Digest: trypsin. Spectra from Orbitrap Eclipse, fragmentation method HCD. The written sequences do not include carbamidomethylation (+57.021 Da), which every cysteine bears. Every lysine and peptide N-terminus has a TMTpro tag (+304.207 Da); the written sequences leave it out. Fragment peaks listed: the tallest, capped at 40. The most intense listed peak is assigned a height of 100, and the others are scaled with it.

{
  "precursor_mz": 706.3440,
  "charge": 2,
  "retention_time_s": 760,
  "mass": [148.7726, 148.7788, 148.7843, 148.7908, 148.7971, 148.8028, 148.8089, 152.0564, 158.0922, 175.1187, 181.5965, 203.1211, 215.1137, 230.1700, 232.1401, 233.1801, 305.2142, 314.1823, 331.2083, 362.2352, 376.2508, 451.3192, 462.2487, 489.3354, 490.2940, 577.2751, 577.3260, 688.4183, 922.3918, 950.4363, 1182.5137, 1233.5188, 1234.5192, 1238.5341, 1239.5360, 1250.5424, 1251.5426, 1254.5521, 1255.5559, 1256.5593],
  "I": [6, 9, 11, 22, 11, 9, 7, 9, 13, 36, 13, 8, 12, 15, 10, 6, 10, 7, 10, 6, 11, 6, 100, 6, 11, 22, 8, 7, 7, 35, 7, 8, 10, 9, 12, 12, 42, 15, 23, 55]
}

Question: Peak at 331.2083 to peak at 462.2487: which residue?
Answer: Taking the difference yields 131.0404, in agreement with methionine (M), residue mass 131.0405.

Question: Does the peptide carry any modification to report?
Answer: The answer is no.

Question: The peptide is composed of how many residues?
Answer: Residue count: 10.

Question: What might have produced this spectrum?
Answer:
1. GQSEEDMVGR (almost certain)

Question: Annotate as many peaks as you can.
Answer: 158.09: y1-NH3, 175.12: y1, 215.11: y2-NH3, 232.14: y2, 305.21: cleaved tag, 314.18: y3-NH3, 331.21: y3, 362.24: b1, 462.25: y4, 490.29: b2, 577.28: y5, 577.33: b3, 922.39: y8, 950.44: b6